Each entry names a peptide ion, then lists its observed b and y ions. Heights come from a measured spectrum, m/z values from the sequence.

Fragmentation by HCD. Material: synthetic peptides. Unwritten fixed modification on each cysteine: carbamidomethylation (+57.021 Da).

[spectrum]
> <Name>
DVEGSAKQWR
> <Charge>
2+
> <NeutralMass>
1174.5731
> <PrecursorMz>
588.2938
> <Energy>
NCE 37
#Ion m/z  Height  ion
175.119  26  y1
215.103  52  b2
344.145  4  b3
344.698  5  y5 2+
361.198  20  y2
388.214  9  y6 2+
401.167  3  b4
416.725  28  y7 2+
481.246  25  y8 2+
489.257  34  y3
530.780  6  y9 2+
617.352  32  y4
688.389  31  y5
775.421  27  y6
832.442  100  y7
961.485  93  y8

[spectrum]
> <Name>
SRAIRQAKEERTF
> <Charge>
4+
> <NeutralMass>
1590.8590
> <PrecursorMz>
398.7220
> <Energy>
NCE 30
#Ion m/z  Height  ion
166.086  50  y1
244.140  4  b2
267.134  8  y2
292.685  29  b5 2+
304.523  4  b8 3+
315.178  8  b3
347.537  29  b9 3+
356.714  58  b6 2+
390.551  4  b10 3+
392.233  100  b7 2+
405.211  17  y6 2+
423.235  33  y3
428.262  4  b4
442.585  21  b11 3+
450.249  12  y11 3+
456.280  92  b8 2+
476.267  12  b12 3+
520.802  8  b9 2+
552.278  71  y4
585.323  4  b10 2+
681.320  67  y5

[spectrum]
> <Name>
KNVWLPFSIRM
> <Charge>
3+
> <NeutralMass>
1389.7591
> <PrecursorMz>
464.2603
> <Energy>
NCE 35
#Ion m/z  Height  ion
150.058  3  y1
210.125  4  y3 2+
243.145  9  b2
264.650  6  b4 2+
306.159  6  y2
342.214  15  b3
375.702  39  y6 2+
419.243  9  y3
506.276  94  y4
525.284  1  y8 2+
528.293  43  b4
543.311  1  b9 2+
641.377  52  b5
653.344  81  y5
750.397  100  y6
863.481  1  y7

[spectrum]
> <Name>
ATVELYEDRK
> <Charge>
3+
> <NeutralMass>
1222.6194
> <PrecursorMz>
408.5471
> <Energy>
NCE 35
#Ion m/z  Height  ion
147.113  16  y1
152.111  6  y2 2+
173.092  23  b2
303.214  49  y2
355.677  14  y5 2+
412.219  13  y6 2+
418.241  41  y3
476.740  12  y7 2+
547.283  72  y4
710.347  100  y5
823.431  71  y6
952.473  49  y7

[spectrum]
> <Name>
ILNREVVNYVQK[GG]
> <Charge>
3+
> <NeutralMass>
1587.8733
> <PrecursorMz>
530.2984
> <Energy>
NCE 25
#Ion m/z  Height  ion
227.175  25  b2
244.645  6  y3 2+
261.156  95  y1
313.685  10  b5 2+
363.219  20  b6 2+
383.198  10  y5 2+
389.214  60  y2
412.753  9  b7 2+
469.775  24  b8 2+
488.283  60  y3
551.306  50  b9 2+
600.840  10  b10 2+
624.838  15  y9 2+
626.362  24  b5
651.346  37  y4
681.860  66  y10 2+
725.430  100  b6
738.402  62  y11 2+
765.389  59  y5
824.499  50  b7
864.457  18  y6
938.542  67  b8
1101.605  48  b9
1200.674  15  b10

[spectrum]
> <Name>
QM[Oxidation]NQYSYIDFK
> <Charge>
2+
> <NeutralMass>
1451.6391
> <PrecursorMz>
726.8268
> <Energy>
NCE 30
#Ion m/z  Height  ion
147.113  29  y1
276.101  14  b2
294.181  100  y2
390.144  33  b3
409.208  66  y3
518.203  5  b4
522.292  31  y4
532.258  1  y8 2+
589.280  2  y9 2+
662.798  2  y10 2+
681.266  3  b5
685.356  30  y5
768.298  1  b6
772.388  65  y6
931.361  2  b7
935.451  61  y7
1044.446  2  b8
1063.510  11  y8
1177.552  32  y9
1324.588  2  y10

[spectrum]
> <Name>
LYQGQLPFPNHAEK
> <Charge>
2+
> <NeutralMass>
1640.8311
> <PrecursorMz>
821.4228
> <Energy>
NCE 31
#Ion m/z  Height  ion
147.113  3  y1
276.155  3  y2
277.155  12  b2
347.193  5  y3
405.213  10  b3
462.235  5  b4
470.238  4  y8 2+
484.251  7  y4
526.780  1  y9 2+
590.293  11  b5
598.294  2  y5
619.320  1  y11 2+
683.349  4  y12 2+
683.849  2  b12 2+
695.347  48  y6
703.377  9  b6
764.881  4  y13 2+
842.416  8  y7
939.468  100  y8
947.499  1  b8
1052.552  21  y9
1180.611  2  y10
1237.632  22  y11
1365.691  3  y12
1366.690  2  b12

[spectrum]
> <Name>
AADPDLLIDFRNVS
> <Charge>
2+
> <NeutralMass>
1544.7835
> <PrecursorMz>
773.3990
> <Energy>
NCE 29
#Ion m/z  Height  ion
143.081  36  b2
258.108  49  b3
355.161  4  b4
470.188  10  b5
583.272  33  b6
622.331  3  y5
644.848  95  y11 2+
696.356  19  b7
702.362  5  y12 2+
850.442  100  y7
963.526  87  y8
1076.610  37  y9
1191.637  25  y10
1288.690  51  y11
1403.717  8  y12